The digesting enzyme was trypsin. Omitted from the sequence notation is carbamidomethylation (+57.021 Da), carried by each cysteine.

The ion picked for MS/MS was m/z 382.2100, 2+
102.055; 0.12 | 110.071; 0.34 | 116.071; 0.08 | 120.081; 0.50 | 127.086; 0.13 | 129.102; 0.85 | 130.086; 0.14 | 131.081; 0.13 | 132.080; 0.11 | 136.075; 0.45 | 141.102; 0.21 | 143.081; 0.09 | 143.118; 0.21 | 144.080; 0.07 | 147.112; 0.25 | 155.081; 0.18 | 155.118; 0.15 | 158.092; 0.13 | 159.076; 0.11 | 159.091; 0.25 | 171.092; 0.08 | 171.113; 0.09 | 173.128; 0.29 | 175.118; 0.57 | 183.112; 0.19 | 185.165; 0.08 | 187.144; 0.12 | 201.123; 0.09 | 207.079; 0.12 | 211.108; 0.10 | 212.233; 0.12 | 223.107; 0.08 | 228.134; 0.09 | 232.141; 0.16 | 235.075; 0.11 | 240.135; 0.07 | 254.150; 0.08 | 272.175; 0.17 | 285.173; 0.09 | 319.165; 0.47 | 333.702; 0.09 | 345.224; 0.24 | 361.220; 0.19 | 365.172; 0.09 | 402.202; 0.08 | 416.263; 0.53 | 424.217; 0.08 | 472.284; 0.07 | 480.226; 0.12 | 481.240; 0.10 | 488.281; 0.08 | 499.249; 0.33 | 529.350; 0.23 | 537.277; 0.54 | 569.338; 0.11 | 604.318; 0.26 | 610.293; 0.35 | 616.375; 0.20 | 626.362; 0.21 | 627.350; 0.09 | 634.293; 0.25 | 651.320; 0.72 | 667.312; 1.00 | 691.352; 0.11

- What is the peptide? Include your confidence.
  M(ox)SLALGR
Est. probability: 99%

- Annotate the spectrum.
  {"158.092": "y1-NH3", "175.118": "y1", "207.079": "a2", "232.141": "y2", "235.075": "b2", "345.224": "y3", "416.263": "y4", "529.350": "y5", "616.375": "y6"}

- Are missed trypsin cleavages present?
  No site was missed.

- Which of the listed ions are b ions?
  b2.

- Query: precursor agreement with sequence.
  Computed m/z 382.2102, giving -0.5 ppm error.

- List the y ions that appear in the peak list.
  y1, y2, y3, y4, y5 and y6.